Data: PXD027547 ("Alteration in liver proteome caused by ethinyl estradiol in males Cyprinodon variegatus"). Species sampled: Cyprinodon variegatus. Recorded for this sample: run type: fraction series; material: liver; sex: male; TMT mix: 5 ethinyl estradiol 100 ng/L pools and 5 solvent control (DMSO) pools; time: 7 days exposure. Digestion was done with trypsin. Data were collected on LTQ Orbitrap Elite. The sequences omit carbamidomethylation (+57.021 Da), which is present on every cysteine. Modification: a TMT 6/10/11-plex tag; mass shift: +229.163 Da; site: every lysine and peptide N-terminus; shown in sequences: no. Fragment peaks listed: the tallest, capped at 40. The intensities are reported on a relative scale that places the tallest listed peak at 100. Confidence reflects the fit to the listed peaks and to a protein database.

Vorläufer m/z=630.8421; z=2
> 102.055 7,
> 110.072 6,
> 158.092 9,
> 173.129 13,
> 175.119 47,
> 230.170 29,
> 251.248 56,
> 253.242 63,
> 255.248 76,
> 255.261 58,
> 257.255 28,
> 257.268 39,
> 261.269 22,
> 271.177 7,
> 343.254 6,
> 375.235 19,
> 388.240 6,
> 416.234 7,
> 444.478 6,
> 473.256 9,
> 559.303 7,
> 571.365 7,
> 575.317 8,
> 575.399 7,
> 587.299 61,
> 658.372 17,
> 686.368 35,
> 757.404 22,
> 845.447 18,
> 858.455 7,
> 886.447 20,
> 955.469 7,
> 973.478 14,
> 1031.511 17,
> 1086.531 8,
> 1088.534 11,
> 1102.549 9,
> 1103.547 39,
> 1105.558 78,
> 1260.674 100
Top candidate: GEGNVAESIR, probability 0.99
Modifications: only the fixed ones | Elemental formula: C49[13C]4H90N15[15N]O19 | Monoisotopic mass: 1259.6673 Da | Error: +1.9 ppm | Share of listed intensity explained: 45% | Bonds covered: 8 of 9 | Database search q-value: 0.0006 | Organism: Cyprinodon variegatus | Residues whose order the peaks leave open: G1-E2
Ion assignments:
m/z 102.055: imm(E)
m/z 158.092: y(1)-NH3
m/z 175.119: y(1)
m/z 230.170: intact tag
m/z 271.177: y(2)-NH3
m/z 375.235: y(3)
m/z 388.240: a(2)
m/z 416.234: b(2)
m/z 473.256: b(3)
m/z 559.303: a(4)
m/z 575.317: y(5)
m/z 587.299: b(4)
m/z 658.372: a(5)
m/z 686.368: b(5)
m/z 757.404: b(6)
m/z 845.447: y(8)
m/z 858.455: a(7)
m/z 886.447: b(7)
m/z 955.469: b(8)-H2O
m/z 973.478: b(8)
m/z 1260.674: precursor